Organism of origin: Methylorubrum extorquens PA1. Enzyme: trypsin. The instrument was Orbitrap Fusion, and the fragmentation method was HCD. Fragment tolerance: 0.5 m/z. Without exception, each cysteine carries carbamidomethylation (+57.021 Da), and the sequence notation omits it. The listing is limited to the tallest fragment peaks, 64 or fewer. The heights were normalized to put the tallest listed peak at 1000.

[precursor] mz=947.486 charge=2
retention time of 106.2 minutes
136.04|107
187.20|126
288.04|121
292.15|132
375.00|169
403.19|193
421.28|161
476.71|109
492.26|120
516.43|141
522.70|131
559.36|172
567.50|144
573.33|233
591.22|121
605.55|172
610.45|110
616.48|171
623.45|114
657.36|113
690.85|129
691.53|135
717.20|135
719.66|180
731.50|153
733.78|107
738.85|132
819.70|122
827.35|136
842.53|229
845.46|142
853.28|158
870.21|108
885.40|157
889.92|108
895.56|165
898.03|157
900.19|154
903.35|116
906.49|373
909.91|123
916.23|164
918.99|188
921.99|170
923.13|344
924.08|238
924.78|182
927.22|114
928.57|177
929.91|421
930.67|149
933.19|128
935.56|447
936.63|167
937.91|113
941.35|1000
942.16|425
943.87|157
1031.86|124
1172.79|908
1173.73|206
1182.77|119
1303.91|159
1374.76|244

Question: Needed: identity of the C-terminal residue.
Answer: R = arginine.

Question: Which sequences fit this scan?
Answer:
- EGAYVAMPFEPMLAVLR, almost certain, 99%

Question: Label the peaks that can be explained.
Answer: immonium Y (136.04), b_2 (187.20), y_2 (288.04), b_4-H2O (403.19), b_4 (421.28), a_5 (492.26), b_6-H2O (573.33), b_6 (591.22), y_8 (928.57), y_10 (1172.79), y_10 isotope (1173.73), y_11 (1303.91), y_12 (1374.76)

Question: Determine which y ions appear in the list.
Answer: y2, y8, y10, y11 and y12.